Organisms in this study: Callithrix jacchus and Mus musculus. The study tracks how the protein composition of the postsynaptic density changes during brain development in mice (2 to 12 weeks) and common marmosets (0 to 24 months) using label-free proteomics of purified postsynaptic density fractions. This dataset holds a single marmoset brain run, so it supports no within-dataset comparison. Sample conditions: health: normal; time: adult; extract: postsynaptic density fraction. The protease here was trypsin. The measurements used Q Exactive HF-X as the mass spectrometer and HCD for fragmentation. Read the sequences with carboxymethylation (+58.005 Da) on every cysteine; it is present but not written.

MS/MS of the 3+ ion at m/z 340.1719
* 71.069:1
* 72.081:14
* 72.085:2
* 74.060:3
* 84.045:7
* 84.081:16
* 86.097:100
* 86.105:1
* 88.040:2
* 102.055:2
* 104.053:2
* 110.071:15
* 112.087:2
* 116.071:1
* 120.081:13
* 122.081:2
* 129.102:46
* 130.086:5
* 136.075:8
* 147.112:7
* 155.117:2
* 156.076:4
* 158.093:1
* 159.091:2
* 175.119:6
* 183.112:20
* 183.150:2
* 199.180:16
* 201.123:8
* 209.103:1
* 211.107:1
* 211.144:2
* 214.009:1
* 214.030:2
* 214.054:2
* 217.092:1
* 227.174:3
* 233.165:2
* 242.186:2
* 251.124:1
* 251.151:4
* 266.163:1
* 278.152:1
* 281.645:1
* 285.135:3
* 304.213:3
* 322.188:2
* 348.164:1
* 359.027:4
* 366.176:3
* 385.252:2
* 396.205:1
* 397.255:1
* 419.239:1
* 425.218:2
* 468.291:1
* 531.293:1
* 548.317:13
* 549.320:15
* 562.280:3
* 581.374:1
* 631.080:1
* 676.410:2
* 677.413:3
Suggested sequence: EVDLHFMK
Match confidence: probable, 90%
Modified residues: none
Elemental formula: C46H71N11O13S
Backbone bonds with an ion: 4 of 7
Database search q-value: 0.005
Observed mass: 1017.494 Da
Fragment matches: imm(V) at 72.081, y1++ at 74.060, imm(E-H2O) at 84.045, imm(K-NH3) at 84.081, imm(L/I) at 86.097, imm(D) at 88.040, a1 at 102.055, imm(M) at 104.053, imm(H) at 110.071, imm(F) at 120.081, y1-H2O at 129.102, y1-NH3 at 130.086, y1 at 147.112, a2 at 201.123, b2-H2O at 211.107, int(LH) at 251.151, y2 at 278.152, y4++ at 281.645, int(HF) at 285.135, int(DLH) at 366.176, y3 at 425.218, y4 at 562.280